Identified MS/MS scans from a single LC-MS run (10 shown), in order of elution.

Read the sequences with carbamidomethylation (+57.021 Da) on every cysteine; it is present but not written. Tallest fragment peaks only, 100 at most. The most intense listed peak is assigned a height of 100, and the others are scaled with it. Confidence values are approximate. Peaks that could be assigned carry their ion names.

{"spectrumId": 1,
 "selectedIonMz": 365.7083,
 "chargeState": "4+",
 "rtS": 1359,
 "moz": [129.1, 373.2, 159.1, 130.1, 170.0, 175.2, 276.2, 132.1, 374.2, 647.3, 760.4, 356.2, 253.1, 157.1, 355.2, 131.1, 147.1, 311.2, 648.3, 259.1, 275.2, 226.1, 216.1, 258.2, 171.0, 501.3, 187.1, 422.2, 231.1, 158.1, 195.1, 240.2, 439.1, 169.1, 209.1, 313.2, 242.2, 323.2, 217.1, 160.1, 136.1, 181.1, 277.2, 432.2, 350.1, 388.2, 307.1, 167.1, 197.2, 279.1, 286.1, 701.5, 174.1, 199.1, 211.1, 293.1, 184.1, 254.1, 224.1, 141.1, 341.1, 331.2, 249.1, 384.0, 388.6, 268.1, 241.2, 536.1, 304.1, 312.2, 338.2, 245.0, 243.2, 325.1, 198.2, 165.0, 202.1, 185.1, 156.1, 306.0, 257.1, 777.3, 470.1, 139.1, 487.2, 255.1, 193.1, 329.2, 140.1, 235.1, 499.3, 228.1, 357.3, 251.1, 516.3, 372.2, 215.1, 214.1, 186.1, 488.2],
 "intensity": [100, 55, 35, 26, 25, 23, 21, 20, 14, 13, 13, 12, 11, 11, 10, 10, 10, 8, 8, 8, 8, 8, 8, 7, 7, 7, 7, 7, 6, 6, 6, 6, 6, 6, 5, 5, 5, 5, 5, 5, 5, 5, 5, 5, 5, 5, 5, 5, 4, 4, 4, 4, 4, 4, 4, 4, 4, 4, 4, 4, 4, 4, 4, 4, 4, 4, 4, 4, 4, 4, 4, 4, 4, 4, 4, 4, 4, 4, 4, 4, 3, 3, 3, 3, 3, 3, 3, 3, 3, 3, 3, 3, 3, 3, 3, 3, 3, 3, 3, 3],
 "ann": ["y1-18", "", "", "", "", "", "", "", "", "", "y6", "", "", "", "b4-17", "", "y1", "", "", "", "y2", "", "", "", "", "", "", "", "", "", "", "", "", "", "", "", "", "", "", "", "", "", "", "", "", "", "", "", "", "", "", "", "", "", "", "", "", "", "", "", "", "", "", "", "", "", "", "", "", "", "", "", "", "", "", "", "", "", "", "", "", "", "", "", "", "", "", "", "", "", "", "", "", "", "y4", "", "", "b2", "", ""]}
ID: VNSALSKDEQIKK
ID confidence: probable

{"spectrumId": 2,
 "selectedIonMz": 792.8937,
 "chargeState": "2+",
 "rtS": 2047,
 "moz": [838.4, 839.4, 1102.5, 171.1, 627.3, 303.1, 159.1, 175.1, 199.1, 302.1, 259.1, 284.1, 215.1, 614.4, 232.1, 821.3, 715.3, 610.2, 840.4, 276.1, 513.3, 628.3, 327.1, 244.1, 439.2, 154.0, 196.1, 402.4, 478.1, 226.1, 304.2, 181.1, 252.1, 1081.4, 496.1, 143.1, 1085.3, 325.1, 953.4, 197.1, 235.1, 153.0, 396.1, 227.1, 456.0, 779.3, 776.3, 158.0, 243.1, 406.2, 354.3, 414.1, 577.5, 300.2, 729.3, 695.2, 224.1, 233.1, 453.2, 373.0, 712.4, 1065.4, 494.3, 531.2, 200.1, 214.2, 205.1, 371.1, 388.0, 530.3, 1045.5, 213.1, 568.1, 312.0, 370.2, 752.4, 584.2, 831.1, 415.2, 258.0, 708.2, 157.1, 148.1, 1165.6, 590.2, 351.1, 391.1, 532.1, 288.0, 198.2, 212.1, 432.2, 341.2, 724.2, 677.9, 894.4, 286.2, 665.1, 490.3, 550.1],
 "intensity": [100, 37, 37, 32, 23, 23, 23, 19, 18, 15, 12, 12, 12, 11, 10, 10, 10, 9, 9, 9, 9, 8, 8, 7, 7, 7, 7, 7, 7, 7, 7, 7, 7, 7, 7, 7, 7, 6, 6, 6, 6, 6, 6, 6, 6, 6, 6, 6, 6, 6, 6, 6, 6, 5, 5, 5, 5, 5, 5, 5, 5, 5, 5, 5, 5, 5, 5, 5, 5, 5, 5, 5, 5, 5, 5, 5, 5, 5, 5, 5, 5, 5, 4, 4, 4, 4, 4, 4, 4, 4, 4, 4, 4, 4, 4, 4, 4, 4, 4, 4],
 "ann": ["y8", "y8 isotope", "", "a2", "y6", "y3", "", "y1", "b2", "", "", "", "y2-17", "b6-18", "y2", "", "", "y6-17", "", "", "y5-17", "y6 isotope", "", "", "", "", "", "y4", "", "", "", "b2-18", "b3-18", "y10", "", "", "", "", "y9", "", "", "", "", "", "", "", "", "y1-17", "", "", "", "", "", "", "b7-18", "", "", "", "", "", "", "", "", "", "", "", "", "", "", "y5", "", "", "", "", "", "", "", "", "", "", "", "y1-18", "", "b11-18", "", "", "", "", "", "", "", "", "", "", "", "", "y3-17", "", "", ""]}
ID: VVASM(ox)QDPNPQVAGR
ID confidence: secure

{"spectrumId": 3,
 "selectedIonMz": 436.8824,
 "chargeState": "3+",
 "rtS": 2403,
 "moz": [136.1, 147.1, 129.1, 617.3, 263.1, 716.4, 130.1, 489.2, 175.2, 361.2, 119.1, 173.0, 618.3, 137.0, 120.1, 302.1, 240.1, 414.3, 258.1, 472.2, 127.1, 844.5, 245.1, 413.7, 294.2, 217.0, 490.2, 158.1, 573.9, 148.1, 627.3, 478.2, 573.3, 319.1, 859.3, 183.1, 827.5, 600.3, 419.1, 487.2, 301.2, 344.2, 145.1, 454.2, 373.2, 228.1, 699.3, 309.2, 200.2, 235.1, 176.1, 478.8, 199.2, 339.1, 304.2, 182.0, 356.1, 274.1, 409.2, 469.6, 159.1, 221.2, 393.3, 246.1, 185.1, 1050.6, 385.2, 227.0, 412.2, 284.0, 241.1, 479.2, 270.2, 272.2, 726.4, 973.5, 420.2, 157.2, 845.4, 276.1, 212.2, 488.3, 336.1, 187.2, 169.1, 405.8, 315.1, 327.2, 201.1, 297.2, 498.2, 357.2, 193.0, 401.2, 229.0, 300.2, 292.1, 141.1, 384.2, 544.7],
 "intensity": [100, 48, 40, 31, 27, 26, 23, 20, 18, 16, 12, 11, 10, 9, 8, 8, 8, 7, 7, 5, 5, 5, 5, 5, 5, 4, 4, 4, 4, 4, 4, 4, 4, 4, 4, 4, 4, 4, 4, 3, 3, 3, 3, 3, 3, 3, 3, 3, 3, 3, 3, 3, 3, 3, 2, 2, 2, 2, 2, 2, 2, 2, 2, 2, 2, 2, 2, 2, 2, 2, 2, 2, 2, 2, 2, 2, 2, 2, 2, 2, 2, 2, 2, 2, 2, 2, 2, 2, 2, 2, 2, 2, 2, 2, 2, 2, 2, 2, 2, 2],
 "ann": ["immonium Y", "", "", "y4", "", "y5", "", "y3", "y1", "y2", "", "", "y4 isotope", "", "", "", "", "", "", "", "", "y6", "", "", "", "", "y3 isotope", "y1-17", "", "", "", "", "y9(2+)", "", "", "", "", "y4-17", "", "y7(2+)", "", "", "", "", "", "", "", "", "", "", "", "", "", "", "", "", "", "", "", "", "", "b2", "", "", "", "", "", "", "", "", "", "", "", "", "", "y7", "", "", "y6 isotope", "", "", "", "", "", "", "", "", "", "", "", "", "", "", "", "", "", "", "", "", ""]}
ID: YGDEQVKQWR
ID confidence: secure

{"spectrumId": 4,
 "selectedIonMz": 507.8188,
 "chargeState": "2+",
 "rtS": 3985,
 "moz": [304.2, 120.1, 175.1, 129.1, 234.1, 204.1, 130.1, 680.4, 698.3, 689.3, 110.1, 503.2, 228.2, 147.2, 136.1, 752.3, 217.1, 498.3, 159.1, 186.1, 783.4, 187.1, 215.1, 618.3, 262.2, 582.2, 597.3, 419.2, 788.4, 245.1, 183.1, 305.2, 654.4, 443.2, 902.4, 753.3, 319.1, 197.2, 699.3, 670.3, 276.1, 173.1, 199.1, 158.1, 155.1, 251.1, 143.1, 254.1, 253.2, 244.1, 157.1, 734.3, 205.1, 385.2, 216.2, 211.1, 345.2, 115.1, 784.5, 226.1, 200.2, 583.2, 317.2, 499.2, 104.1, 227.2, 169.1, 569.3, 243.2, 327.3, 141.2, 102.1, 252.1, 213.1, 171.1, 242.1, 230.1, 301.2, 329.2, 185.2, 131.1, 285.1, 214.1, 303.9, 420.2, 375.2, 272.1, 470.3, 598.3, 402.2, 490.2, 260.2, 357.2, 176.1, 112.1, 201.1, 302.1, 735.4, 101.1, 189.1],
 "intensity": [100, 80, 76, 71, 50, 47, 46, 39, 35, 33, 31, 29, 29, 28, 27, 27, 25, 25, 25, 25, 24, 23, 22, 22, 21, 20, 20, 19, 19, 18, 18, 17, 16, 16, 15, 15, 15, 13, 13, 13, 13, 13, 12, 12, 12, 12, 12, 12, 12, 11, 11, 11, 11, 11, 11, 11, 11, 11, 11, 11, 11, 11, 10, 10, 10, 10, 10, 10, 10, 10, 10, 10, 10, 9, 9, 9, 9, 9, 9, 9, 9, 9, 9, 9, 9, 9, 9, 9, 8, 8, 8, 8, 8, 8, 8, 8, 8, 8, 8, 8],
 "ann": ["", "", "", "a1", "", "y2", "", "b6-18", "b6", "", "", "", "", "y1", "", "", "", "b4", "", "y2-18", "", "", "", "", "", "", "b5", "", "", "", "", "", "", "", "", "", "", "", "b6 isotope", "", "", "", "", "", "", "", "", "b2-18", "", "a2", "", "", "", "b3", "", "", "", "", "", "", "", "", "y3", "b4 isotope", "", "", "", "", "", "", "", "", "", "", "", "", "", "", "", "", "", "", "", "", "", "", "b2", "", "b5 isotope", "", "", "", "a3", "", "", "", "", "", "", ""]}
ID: RDLIVTIGK
ID confidence: secure

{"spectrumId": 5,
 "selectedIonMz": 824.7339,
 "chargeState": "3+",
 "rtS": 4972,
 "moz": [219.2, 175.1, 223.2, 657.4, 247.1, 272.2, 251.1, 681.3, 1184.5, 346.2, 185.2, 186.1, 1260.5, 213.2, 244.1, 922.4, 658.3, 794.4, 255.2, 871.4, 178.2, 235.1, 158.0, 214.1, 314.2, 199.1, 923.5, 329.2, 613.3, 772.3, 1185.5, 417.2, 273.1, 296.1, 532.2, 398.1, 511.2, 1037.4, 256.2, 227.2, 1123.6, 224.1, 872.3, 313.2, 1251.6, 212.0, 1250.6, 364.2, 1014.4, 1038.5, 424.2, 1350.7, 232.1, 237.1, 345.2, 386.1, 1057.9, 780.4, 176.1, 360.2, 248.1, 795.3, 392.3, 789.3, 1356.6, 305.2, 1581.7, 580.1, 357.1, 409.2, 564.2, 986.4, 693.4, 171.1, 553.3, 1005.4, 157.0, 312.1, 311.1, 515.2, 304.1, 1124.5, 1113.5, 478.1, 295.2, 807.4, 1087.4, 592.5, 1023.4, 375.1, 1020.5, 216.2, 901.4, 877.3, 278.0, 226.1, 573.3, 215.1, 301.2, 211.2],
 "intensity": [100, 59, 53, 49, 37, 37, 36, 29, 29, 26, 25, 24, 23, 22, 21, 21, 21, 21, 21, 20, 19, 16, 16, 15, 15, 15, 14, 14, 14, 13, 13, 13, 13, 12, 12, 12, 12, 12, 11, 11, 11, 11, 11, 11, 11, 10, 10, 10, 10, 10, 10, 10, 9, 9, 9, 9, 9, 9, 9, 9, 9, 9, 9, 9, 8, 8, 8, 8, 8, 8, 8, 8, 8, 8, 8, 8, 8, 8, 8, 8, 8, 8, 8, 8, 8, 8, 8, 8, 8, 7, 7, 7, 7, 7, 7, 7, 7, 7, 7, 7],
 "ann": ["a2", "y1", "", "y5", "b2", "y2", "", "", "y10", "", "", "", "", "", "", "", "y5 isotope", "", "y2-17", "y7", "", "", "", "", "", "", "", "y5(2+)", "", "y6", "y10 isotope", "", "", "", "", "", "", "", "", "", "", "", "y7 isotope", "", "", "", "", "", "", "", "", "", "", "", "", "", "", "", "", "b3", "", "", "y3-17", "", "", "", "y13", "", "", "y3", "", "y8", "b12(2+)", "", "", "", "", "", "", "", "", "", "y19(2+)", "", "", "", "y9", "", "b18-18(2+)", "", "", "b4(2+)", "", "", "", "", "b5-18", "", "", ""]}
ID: FVIACGSRPYHPTDVDFTHPR
ID confidence: secure

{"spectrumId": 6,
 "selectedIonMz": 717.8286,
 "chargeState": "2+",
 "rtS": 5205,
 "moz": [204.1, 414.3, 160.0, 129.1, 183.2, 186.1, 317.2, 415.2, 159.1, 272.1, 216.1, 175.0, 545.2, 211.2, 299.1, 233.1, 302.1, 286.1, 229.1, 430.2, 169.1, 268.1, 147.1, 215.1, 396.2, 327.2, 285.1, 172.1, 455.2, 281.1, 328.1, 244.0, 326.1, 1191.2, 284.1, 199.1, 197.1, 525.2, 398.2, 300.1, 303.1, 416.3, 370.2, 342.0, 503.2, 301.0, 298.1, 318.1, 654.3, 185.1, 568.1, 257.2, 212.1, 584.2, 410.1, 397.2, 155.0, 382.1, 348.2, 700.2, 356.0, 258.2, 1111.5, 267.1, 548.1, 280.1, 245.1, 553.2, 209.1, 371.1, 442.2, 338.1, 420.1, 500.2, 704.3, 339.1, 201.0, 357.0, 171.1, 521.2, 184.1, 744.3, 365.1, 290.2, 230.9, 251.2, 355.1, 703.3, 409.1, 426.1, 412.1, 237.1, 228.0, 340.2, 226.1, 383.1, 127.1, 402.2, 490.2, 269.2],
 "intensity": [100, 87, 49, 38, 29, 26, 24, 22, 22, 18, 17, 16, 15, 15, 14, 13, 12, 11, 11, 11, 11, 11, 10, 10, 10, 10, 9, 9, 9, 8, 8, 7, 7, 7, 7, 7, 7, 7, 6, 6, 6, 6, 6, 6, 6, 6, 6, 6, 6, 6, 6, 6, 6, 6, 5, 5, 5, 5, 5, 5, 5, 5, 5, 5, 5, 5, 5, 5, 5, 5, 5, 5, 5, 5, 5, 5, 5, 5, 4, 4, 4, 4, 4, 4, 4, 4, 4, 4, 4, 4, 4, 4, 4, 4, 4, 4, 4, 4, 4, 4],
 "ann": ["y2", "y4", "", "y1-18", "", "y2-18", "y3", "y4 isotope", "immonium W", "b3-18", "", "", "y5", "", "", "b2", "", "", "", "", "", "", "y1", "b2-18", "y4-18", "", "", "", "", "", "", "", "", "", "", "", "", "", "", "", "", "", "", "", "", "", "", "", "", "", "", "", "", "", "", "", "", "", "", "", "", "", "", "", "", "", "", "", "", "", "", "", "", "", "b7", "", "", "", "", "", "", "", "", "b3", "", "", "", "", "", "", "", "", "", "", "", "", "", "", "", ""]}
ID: MTGNGNEWMPIGK
ID confidence: secure

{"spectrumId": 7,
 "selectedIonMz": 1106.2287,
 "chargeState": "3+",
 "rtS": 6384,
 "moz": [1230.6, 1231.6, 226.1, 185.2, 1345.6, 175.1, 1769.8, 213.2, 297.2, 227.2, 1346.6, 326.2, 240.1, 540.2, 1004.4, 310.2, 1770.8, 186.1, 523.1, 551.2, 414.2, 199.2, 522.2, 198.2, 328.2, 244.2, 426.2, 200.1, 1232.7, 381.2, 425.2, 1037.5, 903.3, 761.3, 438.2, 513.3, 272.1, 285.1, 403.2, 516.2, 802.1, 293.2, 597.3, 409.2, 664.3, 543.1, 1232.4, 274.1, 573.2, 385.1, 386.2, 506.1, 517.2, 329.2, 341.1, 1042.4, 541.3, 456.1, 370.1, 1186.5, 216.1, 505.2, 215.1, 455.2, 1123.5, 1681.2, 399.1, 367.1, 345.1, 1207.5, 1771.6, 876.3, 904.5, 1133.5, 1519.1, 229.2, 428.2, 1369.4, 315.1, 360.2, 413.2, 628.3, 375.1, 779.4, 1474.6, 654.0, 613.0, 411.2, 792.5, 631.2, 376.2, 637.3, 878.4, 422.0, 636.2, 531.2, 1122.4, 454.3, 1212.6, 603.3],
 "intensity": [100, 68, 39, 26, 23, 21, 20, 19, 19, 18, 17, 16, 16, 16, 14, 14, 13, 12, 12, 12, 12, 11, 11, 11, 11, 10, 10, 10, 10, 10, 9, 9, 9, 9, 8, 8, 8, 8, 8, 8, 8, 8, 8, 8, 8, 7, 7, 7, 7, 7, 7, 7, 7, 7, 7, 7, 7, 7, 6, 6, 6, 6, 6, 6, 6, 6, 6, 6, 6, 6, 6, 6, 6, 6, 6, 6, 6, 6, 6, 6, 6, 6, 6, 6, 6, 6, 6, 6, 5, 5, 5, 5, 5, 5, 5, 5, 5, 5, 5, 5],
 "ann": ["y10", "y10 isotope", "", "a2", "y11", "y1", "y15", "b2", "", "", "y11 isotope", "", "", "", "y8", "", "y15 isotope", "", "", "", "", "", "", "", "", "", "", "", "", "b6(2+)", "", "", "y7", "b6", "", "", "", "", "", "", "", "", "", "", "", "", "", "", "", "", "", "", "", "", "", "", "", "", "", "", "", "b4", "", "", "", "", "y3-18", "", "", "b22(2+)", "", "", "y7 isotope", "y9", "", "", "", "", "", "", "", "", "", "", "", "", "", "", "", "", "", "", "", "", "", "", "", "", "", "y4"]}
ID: VLYEKQDTAGSELLPQAKDPETTAQWIER
ID confidence: secure

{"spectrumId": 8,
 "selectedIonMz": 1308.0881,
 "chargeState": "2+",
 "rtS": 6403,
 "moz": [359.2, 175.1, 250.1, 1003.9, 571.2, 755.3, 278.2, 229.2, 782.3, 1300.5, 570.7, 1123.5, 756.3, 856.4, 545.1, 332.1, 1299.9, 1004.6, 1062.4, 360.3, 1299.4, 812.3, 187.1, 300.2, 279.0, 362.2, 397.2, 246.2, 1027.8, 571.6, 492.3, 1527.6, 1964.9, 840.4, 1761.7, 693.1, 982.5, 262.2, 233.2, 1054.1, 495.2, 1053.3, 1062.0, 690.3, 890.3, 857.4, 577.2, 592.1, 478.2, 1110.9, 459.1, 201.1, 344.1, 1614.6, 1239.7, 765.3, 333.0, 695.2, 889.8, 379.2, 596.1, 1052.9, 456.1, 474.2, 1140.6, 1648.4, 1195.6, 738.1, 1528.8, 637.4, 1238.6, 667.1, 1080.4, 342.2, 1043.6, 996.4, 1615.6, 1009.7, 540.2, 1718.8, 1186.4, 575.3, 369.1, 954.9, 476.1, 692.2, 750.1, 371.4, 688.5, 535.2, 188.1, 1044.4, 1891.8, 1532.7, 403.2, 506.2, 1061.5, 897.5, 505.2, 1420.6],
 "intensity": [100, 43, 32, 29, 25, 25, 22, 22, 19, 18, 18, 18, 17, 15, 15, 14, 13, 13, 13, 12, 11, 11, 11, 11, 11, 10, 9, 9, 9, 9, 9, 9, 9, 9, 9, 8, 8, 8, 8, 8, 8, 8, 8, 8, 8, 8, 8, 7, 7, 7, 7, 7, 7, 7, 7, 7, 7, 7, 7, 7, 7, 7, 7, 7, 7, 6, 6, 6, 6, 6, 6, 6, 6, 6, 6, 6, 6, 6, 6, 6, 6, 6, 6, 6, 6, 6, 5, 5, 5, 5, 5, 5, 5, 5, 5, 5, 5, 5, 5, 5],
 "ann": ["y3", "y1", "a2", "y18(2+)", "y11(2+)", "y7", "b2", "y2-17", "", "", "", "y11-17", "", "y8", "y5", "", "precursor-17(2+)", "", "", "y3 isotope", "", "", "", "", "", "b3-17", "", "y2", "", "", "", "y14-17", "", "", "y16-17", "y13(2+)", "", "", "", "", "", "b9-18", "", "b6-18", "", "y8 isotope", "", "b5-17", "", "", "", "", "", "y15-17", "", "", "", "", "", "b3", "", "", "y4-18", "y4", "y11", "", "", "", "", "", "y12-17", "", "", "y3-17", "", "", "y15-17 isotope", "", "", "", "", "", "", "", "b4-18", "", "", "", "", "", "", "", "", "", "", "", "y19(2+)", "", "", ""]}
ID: NYTDDVEFSCEDAGRTPIADLAR
ID confidence: secure

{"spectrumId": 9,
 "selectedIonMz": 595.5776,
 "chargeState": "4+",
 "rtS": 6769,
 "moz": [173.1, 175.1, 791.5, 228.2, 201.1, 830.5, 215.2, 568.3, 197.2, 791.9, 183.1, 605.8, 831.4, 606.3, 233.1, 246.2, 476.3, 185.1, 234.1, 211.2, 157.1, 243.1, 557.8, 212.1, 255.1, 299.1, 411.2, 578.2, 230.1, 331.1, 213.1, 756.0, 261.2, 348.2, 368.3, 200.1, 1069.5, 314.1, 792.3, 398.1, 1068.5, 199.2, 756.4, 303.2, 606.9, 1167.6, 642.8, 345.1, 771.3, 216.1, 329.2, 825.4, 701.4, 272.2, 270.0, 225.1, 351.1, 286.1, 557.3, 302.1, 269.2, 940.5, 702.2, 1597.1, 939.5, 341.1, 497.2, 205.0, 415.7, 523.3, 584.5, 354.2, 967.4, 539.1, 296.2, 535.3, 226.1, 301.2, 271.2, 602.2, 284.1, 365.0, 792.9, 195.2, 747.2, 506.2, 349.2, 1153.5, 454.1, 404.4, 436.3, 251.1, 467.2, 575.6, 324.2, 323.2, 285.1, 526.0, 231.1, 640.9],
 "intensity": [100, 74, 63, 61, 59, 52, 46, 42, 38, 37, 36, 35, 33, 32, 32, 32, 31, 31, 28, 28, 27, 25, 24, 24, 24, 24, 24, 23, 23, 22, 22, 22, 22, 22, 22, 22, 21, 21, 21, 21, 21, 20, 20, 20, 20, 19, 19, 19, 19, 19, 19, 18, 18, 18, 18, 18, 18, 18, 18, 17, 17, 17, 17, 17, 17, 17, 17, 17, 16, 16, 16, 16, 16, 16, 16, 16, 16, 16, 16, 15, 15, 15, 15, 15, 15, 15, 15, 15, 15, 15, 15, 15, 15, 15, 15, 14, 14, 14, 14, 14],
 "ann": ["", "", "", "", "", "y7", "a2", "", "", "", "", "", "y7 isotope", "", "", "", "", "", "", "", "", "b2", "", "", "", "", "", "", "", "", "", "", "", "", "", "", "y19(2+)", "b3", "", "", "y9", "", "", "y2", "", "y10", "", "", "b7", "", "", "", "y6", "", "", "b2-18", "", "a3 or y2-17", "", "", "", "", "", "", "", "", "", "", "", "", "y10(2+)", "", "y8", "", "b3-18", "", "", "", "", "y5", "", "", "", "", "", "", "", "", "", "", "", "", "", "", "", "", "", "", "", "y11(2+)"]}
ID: ELAETNITQVIVTHEVEVARK
ID confidence: secure

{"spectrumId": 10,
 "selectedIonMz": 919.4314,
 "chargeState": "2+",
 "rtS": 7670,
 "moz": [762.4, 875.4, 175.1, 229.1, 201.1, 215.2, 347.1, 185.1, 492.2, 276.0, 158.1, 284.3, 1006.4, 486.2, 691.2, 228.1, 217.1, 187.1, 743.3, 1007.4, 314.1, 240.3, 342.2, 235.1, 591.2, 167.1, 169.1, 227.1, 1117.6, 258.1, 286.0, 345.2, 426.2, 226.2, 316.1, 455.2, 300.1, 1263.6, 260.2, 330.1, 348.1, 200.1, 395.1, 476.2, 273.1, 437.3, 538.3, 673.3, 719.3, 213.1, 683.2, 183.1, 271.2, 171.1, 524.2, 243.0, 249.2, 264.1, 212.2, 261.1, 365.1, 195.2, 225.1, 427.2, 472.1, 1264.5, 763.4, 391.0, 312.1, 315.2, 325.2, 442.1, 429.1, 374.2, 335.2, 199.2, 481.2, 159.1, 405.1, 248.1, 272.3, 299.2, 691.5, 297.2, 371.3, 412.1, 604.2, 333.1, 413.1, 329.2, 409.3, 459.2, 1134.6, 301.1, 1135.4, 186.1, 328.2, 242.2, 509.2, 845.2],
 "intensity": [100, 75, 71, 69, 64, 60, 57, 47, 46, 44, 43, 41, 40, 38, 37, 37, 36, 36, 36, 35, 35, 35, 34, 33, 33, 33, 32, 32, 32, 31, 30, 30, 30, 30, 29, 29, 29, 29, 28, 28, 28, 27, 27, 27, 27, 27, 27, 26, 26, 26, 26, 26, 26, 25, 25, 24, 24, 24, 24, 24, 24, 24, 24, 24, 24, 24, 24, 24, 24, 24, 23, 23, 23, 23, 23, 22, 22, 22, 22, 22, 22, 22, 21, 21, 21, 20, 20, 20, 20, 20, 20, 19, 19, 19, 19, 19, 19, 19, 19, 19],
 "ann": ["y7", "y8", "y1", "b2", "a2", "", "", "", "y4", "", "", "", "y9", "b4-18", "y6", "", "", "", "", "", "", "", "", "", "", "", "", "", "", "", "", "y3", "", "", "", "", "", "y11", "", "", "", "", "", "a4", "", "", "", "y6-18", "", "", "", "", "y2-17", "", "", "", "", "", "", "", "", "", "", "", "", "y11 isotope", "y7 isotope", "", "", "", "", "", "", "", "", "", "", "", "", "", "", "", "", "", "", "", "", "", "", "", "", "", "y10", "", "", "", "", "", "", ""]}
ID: LDCDAEQMIAAQFGLR
ID confidence: secure

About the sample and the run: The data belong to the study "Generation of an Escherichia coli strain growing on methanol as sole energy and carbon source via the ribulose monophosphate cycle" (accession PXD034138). Sampled organism(s): Escherichia coli. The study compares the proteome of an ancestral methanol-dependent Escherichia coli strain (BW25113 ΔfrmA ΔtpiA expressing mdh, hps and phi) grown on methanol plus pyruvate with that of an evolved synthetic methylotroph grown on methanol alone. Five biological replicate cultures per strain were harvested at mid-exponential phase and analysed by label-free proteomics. The proteins underwent trypsin digestion. The instrument in this experiment was Orbitrap Fusion Lumos. Fragments were measured at unit resolution, so match them within 0.5 m/z.